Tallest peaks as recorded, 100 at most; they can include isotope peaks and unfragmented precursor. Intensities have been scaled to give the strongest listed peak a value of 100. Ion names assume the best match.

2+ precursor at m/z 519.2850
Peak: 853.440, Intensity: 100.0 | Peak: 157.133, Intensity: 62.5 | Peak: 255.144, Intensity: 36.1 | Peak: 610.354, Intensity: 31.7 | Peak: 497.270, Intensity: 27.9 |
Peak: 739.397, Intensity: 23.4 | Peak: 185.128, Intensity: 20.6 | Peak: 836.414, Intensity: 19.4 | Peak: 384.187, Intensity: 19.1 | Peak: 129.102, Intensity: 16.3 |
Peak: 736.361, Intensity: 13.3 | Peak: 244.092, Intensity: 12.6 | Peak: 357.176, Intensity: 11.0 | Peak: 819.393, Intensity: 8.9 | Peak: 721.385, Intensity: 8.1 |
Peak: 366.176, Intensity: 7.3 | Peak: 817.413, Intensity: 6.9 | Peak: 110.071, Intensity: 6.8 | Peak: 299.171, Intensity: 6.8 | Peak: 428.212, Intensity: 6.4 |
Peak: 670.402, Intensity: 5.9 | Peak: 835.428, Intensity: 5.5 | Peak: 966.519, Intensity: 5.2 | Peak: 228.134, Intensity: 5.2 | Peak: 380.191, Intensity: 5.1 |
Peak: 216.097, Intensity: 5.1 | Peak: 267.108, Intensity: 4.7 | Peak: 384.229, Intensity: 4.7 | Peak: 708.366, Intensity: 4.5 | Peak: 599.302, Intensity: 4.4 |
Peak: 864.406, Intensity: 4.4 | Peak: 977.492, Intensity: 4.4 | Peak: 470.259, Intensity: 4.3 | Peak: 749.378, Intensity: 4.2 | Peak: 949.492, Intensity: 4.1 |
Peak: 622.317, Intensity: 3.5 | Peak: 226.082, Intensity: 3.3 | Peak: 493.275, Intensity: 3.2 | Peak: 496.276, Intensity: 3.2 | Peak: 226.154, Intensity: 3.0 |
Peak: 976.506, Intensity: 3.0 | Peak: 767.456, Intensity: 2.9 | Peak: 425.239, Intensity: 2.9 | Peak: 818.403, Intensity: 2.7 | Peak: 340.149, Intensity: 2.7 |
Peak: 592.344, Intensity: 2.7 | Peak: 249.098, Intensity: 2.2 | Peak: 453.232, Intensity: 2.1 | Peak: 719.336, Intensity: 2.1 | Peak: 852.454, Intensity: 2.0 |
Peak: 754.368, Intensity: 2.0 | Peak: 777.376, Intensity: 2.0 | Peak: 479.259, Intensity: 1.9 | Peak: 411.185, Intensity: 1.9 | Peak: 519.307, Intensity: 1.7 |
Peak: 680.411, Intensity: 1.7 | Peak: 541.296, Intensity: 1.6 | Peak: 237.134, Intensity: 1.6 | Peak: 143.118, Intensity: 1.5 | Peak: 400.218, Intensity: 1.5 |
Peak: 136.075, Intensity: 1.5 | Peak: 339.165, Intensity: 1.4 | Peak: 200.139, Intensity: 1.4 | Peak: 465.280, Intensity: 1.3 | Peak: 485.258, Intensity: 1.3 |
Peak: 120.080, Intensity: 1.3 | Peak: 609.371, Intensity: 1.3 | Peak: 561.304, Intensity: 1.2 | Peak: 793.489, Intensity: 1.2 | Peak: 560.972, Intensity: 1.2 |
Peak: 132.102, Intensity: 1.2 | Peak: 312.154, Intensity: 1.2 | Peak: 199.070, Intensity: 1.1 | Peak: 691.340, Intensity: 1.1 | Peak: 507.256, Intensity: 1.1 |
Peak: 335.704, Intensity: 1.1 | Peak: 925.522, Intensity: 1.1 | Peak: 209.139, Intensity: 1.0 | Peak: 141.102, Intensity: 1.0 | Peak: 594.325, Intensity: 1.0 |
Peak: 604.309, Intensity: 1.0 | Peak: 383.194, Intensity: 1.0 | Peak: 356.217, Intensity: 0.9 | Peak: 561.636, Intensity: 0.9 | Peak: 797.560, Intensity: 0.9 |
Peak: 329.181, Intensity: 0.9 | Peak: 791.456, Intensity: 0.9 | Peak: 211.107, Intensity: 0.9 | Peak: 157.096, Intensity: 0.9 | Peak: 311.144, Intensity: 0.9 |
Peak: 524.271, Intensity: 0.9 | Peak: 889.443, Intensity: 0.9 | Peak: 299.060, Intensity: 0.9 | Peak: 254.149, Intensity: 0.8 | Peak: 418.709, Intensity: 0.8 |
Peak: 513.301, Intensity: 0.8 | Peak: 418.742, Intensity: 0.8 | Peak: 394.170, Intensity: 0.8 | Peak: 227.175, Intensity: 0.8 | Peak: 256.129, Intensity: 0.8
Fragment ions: 110.071 = immonium H, 157.133 = a2, 185.128 = b2, 216.097 = internal DQ-CO, 227.175 = internal LI, 244.092 = internal DQ, 357.176 = internal IDQ, 366.176 = y3-H2O, 384.187 = y3, 400.218 = a4, 411.185 = b4-NH3, 418.709 = y7-NH3^2, 428.212 = b4, 470.259 = internal IDQL, 479.259 = y4-H2O, 497.270 = y4, 513.301 = a5, 524.271 = b5-NH3, 541.296 = b5, 592.344 = y5-H2O, 610.354 = y5, 721.385 = y6-NH3, 767.456 = b7, 835.428 = y7-H2O, 836.414 = y7-NH3, 853.440 = y7, 949.492 = y8-NH3, 966.519 = y8
Possible peptides:
- AIDQLILDH, 0.99
Mods: none
Elemental formula: C46H76N12O15
Error: +0.1 ppm
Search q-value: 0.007
Neutral mass: 1036.555 Da
Residues whose order the peaks leave open: D3-Q4, D8-H9

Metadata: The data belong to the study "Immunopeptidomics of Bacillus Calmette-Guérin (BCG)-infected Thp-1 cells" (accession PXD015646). Sample conditions: organism: Homo sapiens infected with Mycobacterium bovis BCG; strain: THP-1; material: macrophage-like cells (PMA-differentiated); treatment: infection with BCG-GFP; extract: HLA class I-bound peptides (W6/32 immunoprecipitation); fraction: pooled even HPLC fractions. These peptides were analyzed without prior protease digestion. The peptides were measured on Orbitrap Fusion Lumos.